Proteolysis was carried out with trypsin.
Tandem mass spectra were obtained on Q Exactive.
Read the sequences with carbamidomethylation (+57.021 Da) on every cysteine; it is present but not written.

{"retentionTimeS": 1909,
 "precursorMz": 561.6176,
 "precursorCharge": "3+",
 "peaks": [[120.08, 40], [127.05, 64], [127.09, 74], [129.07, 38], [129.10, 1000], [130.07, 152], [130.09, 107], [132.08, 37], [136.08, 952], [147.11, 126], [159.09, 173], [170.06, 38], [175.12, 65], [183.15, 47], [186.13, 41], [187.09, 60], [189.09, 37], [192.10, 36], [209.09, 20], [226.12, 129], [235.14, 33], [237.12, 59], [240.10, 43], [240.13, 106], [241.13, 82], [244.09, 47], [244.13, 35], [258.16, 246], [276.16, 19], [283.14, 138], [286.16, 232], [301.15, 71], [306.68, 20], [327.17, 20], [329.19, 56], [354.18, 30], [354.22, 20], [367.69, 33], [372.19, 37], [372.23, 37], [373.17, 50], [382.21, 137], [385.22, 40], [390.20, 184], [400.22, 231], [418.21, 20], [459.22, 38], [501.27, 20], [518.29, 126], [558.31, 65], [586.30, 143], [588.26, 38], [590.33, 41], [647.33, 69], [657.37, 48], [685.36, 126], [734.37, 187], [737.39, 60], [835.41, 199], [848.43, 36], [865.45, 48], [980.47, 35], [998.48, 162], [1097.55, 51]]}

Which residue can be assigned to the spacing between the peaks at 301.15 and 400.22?
Observed difference: 99.07. Matching residue: valine (V). Residue mass: 99.07.

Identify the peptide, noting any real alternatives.
GDKVWVYTSEKNEK
Certainty: high

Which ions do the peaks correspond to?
{"y(1)-H2O": 129.10, "y(1)-NH3": 130.09, "imm Y": 136.08, "y(1)": 147.11, "imm W": 159.09, "y(3)-NH3++": 187.09, "int. TS": 189.09, "b(4)-NH3++": 192.10, "int. NE": 244.09, "int. DK": 244.13, "int. VW-CO": 258.16, "y(2)": 276.16, "b(3)-H2O": 283.14, "int. VW": 286.16, "b(3)": 301.15, "y(6)++": 367.69, "y(3)-H2O": 372.19, "a(4)": 372.23, "y(3)-NH3": 373.17, "b(4)-H2O": 382.21, "int. VWV": 385.22, "y(3)": 390.20, "b(4)": 400.22, "y(7)++": 418.21, "int. SEKN": 459.22, "y(4)-NH3": 501.27, "y(4)": 518.29, "a(5)": 558.31, "b(5)": 586.30, "y(5)": 647.33, "a(6)": 657.37, "b(6)": 685.36, "y(6)": 734.37, "y(7)": 835.41, "b(7)": 848.43, "y(8)-H2O": 980.47, "y(8)": 998.48, "y(9)": 1097.55}

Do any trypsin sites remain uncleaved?
2 (after K3 and K11).

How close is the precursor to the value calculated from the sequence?
Theoretical m/z 561.6177; mass error -0.1 ppm.

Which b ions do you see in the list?
b3, b4, b5, b6 and b7.

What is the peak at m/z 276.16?
The ion at m/z 276.16 is y(2), corresponding to the last 2 residues (EK), charge 1+.